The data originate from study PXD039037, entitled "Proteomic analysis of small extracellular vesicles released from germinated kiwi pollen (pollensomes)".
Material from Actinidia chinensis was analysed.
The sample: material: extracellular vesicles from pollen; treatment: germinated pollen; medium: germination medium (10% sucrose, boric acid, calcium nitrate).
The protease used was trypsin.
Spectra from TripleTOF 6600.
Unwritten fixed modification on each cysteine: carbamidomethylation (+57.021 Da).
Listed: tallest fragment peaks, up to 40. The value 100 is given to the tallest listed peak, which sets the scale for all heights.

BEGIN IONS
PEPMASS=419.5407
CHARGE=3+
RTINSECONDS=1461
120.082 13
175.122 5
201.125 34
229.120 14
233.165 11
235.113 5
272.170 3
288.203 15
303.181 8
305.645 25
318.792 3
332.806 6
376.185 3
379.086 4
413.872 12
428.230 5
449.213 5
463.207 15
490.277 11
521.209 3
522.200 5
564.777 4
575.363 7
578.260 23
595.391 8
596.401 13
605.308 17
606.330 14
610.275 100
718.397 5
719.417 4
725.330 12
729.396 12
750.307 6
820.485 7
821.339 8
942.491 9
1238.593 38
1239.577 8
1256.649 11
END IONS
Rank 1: QGESHLDAMLR 99%
Formula: C51H85N17O18S | Calculated mass: 1255.5979 Da | Intensity explained: 21% | Residues whose order the peaks leave open: G2-E3, A8-M9
Fragment matches:
175.122 y1
288.203 y2
413.872 parent-NH3^3
428.230 y7^2
490.277 y4
521.209 b5-H2O
522.200 b5-NH3
564.777 y10^2
605.308 y5
718.397 y6
750.307 b7-NH3
821.339 b8-NH3
942.491 y8
Probably mixed in: DIFCAGR (2+), giving b2 229.120, y3 303.181, b3 376.185, y4 463.207, y5 610.275